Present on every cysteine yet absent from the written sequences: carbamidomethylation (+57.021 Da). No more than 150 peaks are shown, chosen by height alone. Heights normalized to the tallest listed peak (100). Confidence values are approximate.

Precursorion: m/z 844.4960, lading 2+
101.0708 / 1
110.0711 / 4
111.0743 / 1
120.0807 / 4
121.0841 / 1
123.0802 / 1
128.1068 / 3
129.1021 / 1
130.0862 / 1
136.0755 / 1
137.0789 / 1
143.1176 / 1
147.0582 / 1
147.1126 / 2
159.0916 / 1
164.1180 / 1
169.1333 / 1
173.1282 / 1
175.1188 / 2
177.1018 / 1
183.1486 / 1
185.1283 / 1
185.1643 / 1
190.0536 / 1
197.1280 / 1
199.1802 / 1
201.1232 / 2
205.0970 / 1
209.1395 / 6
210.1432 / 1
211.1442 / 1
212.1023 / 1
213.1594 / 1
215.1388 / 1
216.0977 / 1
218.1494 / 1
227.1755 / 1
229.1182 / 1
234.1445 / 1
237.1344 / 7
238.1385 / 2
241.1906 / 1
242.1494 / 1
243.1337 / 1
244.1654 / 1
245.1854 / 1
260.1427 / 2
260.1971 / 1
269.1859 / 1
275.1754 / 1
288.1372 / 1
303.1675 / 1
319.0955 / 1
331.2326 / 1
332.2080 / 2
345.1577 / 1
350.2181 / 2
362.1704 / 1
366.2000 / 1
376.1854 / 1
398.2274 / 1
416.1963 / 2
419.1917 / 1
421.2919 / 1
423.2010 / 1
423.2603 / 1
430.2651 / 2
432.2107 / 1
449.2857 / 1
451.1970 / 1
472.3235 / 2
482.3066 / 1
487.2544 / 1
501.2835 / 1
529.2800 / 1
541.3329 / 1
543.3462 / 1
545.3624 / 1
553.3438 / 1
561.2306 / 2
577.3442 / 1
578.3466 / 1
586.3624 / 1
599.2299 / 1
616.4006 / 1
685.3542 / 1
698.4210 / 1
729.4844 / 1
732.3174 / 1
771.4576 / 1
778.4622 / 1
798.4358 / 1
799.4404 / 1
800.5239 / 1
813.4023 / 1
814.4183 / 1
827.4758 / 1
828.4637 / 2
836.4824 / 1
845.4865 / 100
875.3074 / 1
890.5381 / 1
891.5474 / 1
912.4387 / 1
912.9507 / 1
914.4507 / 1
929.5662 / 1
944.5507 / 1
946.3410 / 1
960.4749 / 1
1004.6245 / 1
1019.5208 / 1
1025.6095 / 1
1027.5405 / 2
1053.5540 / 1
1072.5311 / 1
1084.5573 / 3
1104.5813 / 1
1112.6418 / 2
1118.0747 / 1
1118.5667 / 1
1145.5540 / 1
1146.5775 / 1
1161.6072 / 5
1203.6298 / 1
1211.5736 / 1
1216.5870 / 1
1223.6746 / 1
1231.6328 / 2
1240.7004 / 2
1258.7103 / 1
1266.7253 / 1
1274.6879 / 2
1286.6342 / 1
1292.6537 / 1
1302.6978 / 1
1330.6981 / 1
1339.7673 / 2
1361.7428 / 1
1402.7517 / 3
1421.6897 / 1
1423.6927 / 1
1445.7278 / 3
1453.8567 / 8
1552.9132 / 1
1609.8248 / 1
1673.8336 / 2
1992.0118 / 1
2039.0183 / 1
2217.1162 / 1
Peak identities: 147.1126 is y1; 260.1971 is y2; 423.2603 is y3; 685.3542 is y5; 798.4358 is y6; 237.1344 is b2; 350.2181 is b3; 449.2857 is b4; 577.3442 is b5; 890.5381 is b8; 129.1021 is y1-H2O; 130.0862 is y1-NH3; 332.2080 is b3-H2O; 209.1395 is a2; 421.2919 is a4; 376.1854 is internal LFD; 101.0708 is imm Q; 110.0711 is imm H; 120.0807 is imm F; 136.0755 is imm Y; 111.0743 is imm H 13C; 121.0841 is imm F 13C; 210.1432 is a2 13C; 211.1442 is a2 13C2; 238.1385 is b2 13C
Peptide: HVLVQSLILFDYLK
Estimated probability: 99%
Alternatives: nothing close
PTMs: none | Chemical formula: C82H130N18O20 | Precursor error: +3.9 ppm | Observed mass: 1686.977 Da

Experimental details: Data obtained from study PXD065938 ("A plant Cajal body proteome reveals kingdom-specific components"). The sample derives from Nicotiana benthamiana. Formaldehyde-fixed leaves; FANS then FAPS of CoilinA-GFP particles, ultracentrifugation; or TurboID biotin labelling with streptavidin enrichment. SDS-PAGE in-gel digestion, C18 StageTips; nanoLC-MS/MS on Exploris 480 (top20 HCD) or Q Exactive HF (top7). Sample conditions: material: leaf nuclear fractions and isolated Cajal bodies; extract: fluorescence-activated sorted nuclei and particles, crosslink reversed; method: label-free, Orbitrap Exploris 480, top20 HCD; pooled peak list. Digest: trypsin. The software merged each recognised isotope cluster into one peak at charge 1.